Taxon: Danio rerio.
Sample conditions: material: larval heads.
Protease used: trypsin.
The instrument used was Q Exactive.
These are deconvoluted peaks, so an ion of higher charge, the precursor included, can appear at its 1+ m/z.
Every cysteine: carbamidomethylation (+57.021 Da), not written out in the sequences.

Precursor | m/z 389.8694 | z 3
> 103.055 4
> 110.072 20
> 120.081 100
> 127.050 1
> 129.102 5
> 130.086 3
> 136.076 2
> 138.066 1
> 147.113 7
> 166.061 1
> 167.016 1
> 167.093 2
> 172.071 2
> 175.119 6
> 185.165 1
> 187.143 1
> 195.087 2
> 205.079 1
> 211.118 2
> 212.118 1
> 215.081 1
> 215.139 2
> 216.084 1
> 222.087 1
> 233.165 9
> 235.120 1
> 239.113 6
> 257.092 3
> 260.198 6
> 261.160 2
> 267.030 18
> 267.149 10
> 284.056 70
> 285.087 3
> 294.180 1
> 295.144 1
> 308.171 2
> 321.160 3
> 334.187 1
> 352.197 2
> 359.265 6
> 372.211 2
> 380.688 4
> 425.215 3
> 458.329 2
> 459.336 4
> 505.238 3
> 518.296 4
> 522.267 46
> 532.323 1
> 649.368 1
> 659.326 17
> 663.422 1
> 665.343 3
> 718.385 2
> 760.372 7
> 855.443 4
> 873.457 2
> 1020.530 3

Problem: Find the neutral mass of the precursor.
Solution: The value is 1166.586 Da, the product of (m/z − 1.00728) and 3.

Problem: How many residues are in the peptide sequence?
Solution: Number of residues: 9.

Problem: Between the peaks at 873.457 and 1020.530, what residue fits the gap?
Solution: That is a gap of 147.073, so it matches phenylalanine (F) (residue mass 147.068).

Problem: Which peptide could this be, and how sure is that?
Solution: FFLTHPSYR, probability 0.99

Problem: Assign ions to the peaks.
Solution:
175.119 y1
425.215 y3
522.267 y4
659.326 y5
760.372 y6
380.688 y6^2
873.457 y7
1020.530 y8
295.144 b2
505.238 y4-NH3
855.443 y7-H2O
267.149 a2
187.143 LT-CO internal
211.118 TH-CO internal
215.139 LT internal
233.165 FL-CO internal
235.120 HP internal
239.113 TH internal
261.160 FL internal
334.187 LTH-H2O internal
352.197 LTH internal
110.072 immonium H
120.081 immonium F
136.076 immonium Y

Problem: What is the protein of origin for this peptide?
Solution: Dynamin-2 (dnm1b, A0A8M2BCV1), residues 258 to 266; the same sequence is also encoded elsewhere (other genes: 1).